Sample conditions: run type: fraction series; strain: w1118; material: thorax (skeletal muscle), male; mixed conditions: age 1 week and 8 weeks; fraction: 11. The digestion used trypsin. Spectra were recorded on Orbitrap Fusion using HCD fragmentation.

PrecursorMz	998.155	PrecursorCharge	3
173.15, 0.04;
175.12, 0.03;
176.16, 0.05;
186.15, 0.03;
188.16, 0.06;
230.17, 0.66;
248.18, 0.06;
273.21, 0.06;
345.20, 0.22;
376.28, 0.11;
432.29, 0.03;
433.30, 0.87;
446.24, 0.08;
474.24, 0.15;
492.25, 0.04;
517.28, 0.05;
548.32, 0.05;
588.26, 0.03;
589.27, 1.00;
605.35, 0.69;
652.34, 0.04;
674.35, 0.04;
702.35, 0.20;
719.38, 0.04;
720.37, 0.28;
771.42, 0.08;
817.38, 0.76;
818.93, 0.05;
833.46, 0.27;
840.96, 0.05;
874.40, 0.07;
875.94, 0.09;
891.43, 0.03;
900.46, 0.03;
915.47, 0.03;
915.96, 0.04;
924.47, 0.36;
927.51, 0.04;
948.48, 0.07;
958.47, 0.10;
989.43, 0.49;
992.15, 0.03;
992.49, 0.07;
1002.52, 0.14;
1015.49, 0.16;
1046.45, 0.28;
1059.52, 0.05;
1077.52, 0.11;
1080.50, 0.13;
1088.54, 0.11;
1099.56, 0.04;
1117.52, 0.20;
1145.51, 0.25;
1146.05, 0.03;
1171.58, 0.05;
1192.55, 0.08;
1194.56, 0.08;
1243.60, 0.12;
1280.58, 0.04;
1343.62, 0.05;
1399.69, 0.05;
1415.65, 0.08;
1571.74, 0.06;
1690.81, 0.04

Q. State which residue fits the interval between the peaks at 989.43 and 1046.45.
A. The gap amounts to 57.02; the matching residue is glycine (G) at residue mass 57.02.

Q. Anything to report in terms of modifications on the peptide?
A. Yes. Mods: a TMT 6/10/11-plex tag on the N-terminus, a TMT 6/10/11-plex tag on K13 and a TMT 6/10/11-plex tag on K22.

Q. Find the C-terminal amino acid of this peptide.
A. Lysine, written K.

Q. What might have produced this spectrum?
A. (+229.16)-DEDIDGDGVPNSK(+229.16)DEDIDGDGK(+229.16), near certain, 99%

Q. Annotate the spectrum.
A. 230.17 (whole tag); 345.20 (b1); 376.28 (y1); 433.30 (y2); 446.24 (a2); 474.24 (b2); 548.32 (y3); 588.26 (y9-NH3++); 589.27 (b3); 605.35 (y4); 674.35 (a4); 702.35 (b4); 720.37 (y5); 771.42 (PNSK(+229.16)D internal); 817.38 (b5); 818.93 (y11++); 833.46 (y6); 874.40 (b6); 875.94 (y12++); 900.46 (PNSK(+229.16)DE internal); 915.47 (y13-H2O++); 915.96 (y13-NH3++); 924.47 (y13++); 948.48 (y7); 958.47 (b14++); 989.43 (b7); 992.15 (p-H2O+++); 992.49 (p-NH3+++); 1002.52 (y15++); 1046.45 (b8); 1059.52 (y8-H2O); 1077.52 (y8); 1080.50 (b16++); 1088.54 (y17++); 1117.52 (a9); 1145.51 (b9); 1146.05 (y18++); 1192.55 (y9); 1194.56 (b18++); 1280.58 (b20++)

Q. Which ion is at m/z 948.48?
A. The signal at m/z 948.48 is annotated y7: the last 7 residues (DIDGDGK), charge 1+.

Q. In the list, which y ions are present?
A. y1, y2, y3, y4, y5, y6, y7, y8, y9, y11, y12, y13, y15, y17 and y18.